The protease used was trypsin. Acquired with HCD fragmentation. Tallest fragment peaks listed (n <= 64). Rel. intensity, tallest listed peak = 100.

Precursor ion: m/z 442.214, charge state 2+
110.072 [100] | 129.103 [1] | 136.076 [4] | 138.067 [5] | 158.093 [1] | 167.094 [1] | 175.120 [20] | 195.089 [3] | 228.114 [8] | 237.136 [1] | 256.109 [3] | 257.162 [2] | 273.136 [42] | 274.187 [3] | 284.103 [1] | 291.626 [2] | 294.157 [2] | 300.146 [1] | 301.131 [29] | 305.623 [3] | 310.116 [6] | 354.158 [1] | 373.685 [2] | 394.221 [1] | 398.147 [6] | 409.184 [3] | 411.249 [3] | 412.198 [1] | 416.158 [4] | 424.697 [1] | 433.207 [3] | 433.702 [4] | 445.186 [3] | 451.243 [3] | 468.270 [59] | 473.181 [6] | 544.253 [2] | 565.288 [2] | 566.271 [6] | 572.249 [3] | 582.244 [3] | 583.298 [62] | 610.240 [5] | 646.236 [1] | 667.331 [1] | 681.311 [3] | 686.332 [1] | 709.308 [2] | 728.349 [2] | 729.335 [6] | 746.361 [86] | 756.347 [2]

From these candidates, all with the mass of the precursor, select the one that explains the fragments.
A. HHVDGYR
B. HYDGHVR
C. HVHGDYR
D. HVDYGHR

The answer is B. b and y ions matched: 4 for A, 13 for B, 5 for C and 6 for D.

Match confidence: 99%
Marked peaks: immonium H = 110.072, immonium Y = 136.076, y1-NH3+ = 158.093, int GH-CO = 167.094, y1+ = 175.120, int GH = 195.089, int HV = 237.136, y2-NH3+ = 257.162, a2+ = 273.136, y2+ = 274.187, int GHV = 294.157, b2+ = 301.131, b5++ = 305.623, int DGH = 310.116, y6++ = 373.685, y3-NH3+ = 394.221, b3-H2O+ = 398.147, int DGHV = 409.184, y3+ = 411.249, b3+ = 416.158, prec-H2O++ = 433.207, prec-NH3++ = 433.702, a4+ = 445.186, y4-NH3+ = 451.243, y4+ = 468.270, b4+ = 473.181, y5-H2O+ = 565.288, y5-NH3+ = 566.271, a5+ = 582.244, y5+ = 583.298, b5+ = 610.240, a6+ = 681.311, b6+ = 709.308, y6-H2O+ = 728.349, y6-NH3+ = 729.335, y6+ = 746.361